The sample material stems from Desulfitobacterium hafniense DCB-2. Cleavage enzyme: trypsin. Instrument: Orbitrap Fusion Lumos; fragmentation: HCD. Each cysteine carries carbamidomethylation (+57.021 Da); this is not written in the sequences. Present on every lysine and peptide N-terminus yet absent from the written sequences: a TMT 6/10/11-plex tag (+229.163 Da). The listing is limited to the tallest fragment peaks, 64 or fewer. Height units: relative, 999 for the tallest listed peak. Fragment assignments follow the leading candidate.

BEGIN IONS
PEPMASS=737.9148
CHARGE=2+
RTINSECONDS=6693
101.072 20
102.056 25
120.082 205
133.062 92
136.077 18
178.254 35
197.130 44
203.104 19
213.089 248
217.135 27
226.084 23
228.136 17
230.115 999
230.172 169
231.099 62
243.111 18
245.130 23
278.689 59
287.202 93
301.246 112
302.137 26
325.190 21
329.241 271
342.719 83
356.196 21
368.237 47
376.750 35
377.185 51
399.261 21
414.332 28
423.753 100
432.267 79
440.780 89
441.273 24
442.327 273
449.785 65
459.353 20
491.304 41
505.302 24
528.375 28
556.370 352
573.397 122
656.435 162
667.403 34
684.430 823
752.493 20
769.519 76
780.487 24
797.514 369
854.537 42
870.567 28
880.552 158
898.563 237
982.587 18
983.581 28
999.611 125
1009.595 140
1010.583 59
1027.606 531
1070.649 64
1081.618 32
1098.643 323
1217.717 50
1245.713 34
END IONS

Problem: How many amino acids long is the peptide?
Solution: Peptide length = 11 residues.

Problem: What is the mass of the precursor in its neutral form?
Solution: 1473.815 Da, calculated as (m/z − 1.00728) × 2.

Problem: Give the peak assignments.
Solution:
ion	m/z
y_1 +N	133.062
y_2 +P	230.115
y_3 +F	377.185
b_1 +V	329.241
b_2 +L	442.327
b_3 +N	556.370
b_4 +Q	684.430
b_5 +L	797.514
b_6 +T	898.563
b_7 +E	1027.606
b_8 +A	1098.643
b_9 +F	1245.713
y_2-NH3	213.089
b_4-NH3	667.403
b_5-NH3	780.487
b_6-H2O	880.552
b_7-H2O	1009.595
b_7-NH3	1010.583
b_8-NH3	1081.618
a_1	301.246
a_2	414.332
a_3	528.375
a_4	656.435
a_5	769.519
a_6	870.567
a_7	999.611
a_8	1070.649
a_9	1217.717
TE-CO internal	203.104
FP-CO internal	217.135
LN internal	228.136
TE internal	231.099
NQ internal	243.111
FP internal	245.130
TEA internal	302.137
LNQ internal	356.196
Q immonium	101.072
E immonium	102.056
F immonium	120.082
intact tag	230.172

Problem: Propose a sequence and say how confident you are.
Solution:
1) VLNQLTEAFPN | 0.99